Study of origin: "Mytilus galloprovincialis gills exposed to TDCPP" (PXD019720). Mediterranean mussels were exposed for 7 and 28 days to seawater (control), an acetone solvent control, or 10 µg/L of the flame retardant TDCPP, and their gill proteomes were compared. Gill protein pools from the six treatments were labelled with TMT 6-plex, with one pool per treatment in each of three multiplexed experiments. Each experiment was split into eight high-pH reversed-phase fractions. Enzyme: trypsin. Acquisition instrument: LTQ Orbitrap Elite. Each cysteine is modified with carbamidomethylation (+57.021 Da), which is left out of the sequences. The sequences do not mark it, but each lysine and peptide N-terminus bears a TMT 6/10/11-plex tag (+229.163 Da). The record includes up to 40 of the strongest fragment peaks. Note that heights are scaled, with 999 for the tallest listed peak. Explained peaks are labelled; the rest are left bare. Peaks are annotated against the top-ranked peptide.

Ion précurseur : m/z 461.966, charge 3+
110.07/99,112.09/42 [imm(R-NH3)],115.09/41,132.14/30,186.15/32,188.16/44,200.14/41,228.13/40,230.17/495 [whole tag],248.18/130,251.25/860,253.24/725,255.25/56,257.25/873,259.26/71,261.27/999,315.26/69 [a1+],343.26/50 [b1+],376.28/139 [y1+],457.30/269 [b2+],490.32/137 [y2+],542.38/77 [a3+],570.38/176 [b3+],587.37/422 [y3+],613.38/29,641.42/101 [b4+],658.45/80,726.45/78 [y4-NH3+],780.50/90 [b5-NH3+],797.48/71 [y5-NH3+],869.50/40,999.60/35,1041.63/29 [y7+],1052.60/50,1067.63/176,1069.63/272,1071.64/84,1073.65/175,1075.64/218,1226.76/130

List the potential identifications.
INLARPNK
Confidence: 99%

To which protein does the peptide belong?
long-chain-fatty-acid--CoA ligase (MGAL_10B048638, A0A8B6BSQ7), residues 420 to 427.